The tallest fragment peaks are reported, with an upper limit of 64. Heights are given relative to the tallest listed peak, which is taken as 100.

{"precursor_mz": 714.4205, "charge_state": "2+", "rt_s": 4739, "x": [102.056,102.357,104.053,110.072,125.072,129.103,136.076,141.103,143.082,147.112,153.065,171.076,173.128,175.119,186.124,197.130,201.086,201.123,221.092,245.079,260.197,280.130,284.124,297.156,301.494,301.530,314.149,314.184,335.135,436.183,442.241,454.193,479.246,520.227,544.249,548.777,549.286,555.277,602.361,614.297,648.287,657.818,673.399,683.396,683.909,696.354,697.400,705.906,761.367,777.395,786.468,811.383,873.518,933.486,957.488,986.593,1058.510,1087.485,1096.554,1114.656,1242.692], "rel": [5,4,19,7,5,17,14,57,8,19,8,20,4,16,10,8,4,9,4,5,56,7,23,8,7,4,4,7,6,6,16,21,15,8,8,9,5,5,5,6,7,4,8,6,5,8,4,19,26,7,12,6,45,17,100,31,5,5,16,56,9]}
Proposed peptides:
1) K[Carbamidomethyl]QQISLATQVVR: favoured
2) [Carbamidomethyl]-KQQISLATQVVR: outside chance
The fragments leave the site open.
Measured neutral mass: 1426.826 Da
Peak identities under the best match: 175.119 [y1]; 602.361 [y5]; 673.399 [y6]; 786.468 [y7]; 873.518 [y8]; 986.593 [y9]; 1114.656 [y10]; 1242.692 [y11]; 314.184 [b2]; 442.241 [b3]; 297.156 [b2-NH3]; 705.906 [prec-NH3++]

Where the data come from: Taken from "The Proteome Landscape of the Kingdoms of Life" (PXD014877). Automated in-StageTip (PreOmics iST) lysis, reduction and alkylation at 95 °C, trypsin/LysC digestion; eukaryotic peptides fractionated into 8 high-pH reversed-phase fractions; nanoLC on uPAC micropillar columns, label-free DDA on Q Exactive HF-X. Sample conditions: organism: Gallus gallus; fraction: high-pH fraction 7. Protease used: trypsin. Peptides were fragmented with HCD.